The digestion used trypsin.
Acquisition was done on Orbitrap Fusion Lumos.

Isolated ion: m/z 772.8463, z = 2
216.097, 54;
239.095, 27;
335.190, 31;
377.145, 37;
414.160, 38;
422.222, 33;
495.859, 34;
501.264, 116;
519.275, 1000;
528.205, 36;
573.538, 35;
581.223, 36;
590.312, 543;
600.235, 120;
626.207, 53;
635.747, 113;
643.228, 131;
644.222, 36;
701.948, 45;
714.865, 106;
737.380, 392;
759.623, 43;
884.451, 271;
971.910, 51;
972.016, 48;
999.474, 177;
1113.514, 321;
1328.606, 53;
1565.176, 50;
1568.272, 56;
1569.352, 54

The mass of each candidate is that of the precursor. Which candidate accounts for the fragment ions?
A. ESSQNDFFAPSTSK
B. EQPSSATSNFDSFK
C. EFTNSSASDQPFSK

Answer A: ESSQNDFFAPSTSK. Count the b and y ions that match: 9 for A, 0 for B and 0 for C.

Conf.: 0.99
What each peak is:
- 216.097: internal SQ
- 335.190: y3
- 377.145: internal NDF
- 414.160: b4-H2O
- 422.222: y4
- 501.264: y5-H2O
- 519.275: y5
- 528.205: b5-H2O
- 590.312: y6
- 643.228: b6-H2O
- 737.380: y7
- 884.451: y8
- 999.474: y9
- 1113.514: y10
- 1328.606: y12